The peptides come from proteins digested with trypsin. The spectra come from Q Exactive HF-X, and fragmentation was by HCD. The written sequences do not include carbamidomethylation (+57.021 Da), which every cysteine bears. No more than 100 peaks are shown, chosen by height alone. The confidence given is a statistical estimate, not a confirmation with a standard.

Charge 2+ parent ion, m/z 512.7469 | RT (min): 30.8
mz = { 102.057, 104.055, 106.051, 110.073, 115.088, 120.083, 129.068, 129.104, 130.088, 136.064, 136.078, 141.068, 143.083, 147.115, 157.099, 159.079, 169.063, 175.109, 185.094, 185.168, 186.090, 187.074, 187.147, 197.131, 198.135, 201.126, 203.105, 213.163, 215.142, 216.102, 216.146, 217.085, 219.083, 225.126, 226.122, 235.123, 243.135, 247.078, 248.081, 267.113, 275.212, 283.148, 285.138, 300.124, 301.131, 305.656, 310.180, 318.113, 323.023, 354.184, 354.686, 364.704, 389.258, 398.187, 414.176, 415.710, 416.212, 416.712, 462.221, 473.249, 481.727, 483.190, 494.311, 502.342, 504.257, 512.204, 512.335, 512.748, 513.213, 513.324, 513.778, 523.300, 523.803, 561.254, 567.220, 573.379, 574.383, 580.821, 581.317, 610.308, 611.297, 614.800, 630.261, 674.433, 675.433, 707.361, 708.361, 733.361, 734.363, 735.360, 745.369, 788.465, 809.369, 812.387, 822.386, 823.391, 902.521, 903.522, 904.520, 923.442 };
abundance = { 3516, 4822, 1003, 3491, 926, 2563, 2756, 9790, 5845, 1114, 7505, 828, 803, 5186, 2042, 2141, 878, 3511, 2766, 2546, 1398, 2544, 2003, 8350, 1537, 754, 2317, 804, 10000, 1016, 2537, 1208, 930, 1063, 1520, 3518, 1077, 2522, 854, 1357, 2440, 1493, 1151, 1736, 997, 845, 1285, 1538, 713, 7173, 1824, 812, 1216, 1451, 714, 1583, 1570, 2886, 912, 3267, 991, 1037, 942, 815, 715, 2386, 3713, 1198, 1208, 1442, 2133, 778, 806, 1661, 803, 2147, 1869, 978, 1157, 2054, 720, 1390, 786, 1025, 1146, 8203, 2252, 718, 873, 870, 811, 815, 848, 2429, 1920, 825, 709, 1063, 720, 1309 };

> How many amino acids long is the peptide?
Its length is 8 residues.

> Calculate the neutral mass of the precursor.
Applying (m/z − 1.00728) × 2 yields 1023.479 Da.

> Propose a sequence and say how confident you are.
TTDPHYYK
Est. probability: 0.99
Other contenders: none close

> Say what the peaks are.
m/z 129.10: y1-H2O
m/z 707.36: y5
m/z 136.08: immonium Y
m/z 354.18: y5²⁺
m/z 130.09: y1-NH3
m/z 147.12: y1
m/z 175.11: a2
m/z 110.07: immonium H
m/z 473.25: y3
m/z 185.09: b2-H2O
m/z 203.11: b2
m/z 708.36: y5 iso1
m/z 610.31: y4
m/z 822.39: y6
m/z 354.69: y5²⁺ iso1
m/z 300.12: b3-H2O
m/z 561.25: int. PHYY
m/z 398.19: int. PHY
m/z 923.44: y7
m/z 310.18: y2
m/z 513.21: int. DPHY
m/z 512.75: precursor²⁺
m/z 462.22: y7²⁺
m/z 305.66: y4²⁺
m/z 823.39: y6 iso1

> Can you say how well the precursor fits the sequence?
The error is +12.8 ppm, given a calculated m/z of 512.7404.

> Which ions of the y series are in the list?
y1, y2, y3, y4, y5, y6 and y7.

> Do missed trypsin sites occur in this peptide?
No, none.

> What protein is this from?
Leucine--tRNA ligase (leuS, A0AAW8RHJ0, Carnobacterium divergens), residues 126 to 133; number of other genes with the same peptide: 1.